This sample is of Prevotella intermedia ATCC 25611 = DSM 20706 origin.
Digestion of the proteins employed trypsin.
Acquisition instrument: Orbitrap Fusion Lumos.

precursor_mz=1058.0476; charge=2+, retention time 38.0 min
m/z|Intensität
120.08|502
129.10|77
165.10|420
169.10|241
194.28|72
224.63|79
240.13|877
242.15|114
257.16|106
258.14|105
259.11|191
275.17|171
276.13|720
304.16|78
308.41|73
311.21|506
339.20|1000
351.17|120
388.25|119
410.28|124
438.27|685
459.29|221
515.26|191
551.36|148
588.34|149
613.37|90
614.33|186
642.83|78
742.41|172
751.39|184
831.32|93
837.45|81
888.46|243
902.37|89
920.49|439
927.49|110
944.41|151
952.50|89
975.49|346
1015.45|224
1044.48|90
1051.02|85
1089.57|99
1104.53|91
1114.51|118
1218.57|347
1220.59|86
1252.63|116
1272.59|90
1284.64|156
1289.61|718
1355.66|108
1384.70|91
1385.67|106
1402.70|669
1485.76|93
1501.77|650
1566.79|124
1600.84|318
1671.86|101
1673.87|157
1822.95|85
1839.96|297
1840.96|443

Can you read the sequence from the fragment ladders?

The precursor has m/z 1058.0476 and charge 2+, which gives a neutral mass of 2114.081 Da.

y series, read from the C-terminus, starting from water plus a proton (19.018):
y2 275.17: +256.15 = maybe K + Q; order not shown
y3 388.25: +113.08 = L/I
y4 459.29: +71.04 = A
y5 588.34: +129.05 = E
y6 751.39: +163.05 = Y
y7 888.46: +137.07 = H
y8 975.49: +87.03 = S
y9 1104.53: +129.04 = E
y10 1218.57: +114.04 = N
y11 1289.61: +71.04 = A
y12 1402.70: +113.09 = L/I
y13 1501.77: +99.07 = V
y14 1600.84: +99.07 = V
y15 1671.86: +71.02 = A
y17 1839.96: +168.10 = maybe A + P; order not shown
Spacing between the final y ion and MH+: 275.13 = maybe F + Q, or K + M(+15.99); order not shown

For the b series, read from the N-terminus and start from a proton (1.007):
b2 276.13: +275.12 = maybe F + Q, or K + M(+15.99); order not shown
b? 515.26: +239.13 = an open gap
b? 614.33: +99.07 = V

Putting the steps together: <275.12><168.10>AVVLANESHYEAL<256.15>. This is not a full sequence. Each L may be isoleucine.

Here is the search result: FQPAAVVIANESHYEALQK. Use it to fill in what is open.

FQ weighs 275.127, for the gap of 275.12.
PA weighs 168.090, for the gap of 168.10.
QK weighs 256.154, for the gap of 256.15.
Whole peptide: calculated 2114.080 Da, measured 2114.081.

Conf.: 99%
Matched peaks: y2 at 275.17, y3 at 388.25, y4 at 459.29, y5 at 588.34, y6 at 751.39, y7 at 888.46, y8 at 975.49, y9 at 1104.53, y10 at 1218.57, y11 at 1289.61, y12 at 1402.70, y13 at 1501.77, y14 at 1600.84, y15 at 1671.86, y17 at 1839.96, y17^2 at 920.49, b2 at 276.13, b5 at 515.26, b6 at 614.33, y1-H2O at 129.10, y2-H2O at 257.16, y2-NH3 at 258.14, y11-NH3 at 1272.59, y12-H2O at 1384.70, y12-NH3 at 1385.67, b2-NH3 at 259.11, int. PA at 169.10, int. PAA at 240.13, int. LQ at 242.15, int. PAAV at 339.20, int. PAAVV at 438.27, int. PAAVVI at 551.36, immonium F at 120.08, y17 iso1 at 1840.96